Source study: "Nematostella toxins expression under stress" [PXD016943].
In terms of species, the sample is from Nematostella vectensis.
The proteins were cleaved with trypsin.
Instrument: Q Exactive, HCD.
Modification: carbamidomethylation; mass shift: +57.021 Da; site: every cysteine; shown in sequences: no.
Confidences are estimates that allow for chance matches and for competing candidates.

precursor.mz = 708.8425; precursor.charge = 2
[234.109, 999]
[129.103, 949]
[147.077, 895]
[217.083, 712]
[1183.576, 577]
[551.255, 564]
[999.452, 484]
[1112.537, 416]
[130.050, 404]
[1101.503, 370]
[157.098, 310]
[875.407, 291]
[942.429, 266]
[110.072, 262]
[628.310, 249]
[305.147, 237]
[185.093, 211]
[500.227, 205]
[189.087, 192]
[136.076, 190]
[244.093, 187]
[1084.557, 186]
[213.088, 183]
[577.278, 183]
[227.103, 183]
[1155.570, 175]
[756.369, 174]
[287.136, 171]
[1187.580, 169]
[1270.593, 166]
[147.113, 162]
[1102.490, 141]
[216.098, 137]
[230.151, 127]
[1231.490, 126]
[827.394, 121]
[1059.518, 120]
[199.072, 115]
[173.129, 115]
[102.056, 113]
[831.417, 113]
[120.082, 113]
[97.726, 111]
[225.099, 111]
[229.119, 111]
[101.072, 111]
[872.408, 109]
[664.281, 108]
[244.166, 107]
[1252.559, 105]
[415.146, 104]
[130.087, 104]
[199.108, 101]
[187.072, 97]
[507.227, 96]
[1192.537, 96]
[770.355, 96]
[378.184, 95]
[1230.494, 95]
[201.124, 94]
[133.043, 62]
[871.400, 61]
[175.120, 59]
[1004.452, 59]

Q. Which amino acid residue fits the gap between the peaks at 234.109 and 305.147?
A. The spacing comes out at 71.038. That corresponds to alanine (A), residue mass 71.037.

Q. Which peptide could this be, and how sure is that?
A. AIRGDDGAADGLASQ (very high)

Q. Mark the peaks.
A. Imm-Q = 101.07; y1-NH3 = 130.05; y1 = 147.08; int(AD) = 187.07; y2-H2O = 216.10; y2-NH3 = 217.08; y2 = 234.11; int(DGA) = 244.09; y3-H2O = 287.14; y3 = 305.15; b11²⁺ = 500.23; b6 = 628.31; b8 = 756.37; b10 = 942.43; b11 = 999.45; b12 = 1112.54; b13 = 1183.58